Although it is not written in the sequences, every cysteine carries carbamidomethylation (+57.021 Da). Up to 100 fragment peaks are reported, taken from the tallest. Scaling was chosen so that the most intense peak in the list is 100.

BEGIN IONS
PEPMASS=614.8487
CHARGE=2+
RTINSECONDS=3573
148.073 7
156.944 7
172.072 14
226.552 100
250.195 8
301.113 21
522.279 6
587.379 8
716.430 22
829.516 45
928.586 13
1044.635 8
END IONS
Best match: GNEVIEVTIVR
Conf.: very high, 99%
Molecular formula: C53H93N15O18; Calculated mass: 1227.6823 Da; Mass error: +0.4 ppm; Explained intensity: 47%; From protein: C-terminal processing peptidase-3. Serine peptidase. MEROPS family S41A (SAMN02745226_00360, A0A1M7RZP3); Species: Fervidobacterium gondwanense; Precursor neutral mass: 1227.683 Da; Stretches of unproven order: G1-N2, V7-R11
Peak identities: 587.38 (y5), 716.43 (y6 +E), 829.52 (y7 +I), 928.59 (y8 +V), 172.07 (b2 +GN), 301.11 (b3 +E)

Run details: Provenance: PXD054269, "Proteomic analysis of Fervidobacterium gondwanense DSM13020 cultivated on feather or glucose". Species sampled: Fervidobacterium gondwanense DSM 13020. Proteolytic enzyme: trypsin. Instrument = Orbitrap Exploris 480.